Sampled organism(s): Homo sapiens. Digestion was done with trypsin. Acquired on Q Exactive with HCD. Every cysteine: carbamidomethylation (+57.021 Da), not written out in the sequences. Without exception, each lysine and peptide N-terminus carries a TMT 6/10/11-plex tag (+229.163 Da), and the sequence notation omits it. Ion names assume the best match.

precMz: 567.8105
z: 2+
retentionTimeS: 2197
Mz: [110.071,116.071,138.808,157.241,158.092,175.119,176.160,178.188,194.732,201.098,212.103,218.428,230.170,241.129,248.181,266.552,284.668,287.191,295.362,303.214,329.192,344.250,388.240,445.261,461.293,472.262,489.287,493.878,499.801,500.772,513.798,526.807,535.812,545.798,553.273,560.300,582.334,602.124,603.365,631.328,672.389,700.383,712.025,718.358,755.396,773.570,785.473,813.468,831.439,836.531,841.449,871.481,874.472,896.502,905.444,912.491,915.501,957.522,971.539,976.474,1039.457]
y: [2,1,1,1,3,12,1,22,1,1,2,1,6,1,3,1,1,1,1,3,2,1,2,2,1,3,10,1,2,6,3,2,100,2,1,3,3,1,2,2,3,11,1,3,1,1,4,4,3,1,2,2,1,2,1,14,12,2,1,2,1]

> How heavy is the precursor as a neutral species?
Subtract 1.00728 from the m/z and multiply the result by 2: 1133.606 Da.

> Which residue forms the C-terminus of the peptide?
Arginine (R).

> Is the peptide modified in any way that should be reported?
Yes, oxidation on M7.

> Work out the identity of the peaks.
175.119,y1 +R
287.191,b1 +G
388.240,b2 +T
489.287,b3 +T
700.383,b5 +PN
813.468,b6 +L
158.092,y1-NH3
582.334,y5-CH4SO
896.502,b7-CH4SO
461.293,a3
672.389,a5
785.473,a6
535.812,precursor-CH4SO++
230.170,intact tag

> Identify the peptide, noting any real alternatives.
#1 GTTPNLM[Oxidation]R - 0.99

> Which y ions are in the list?
y1.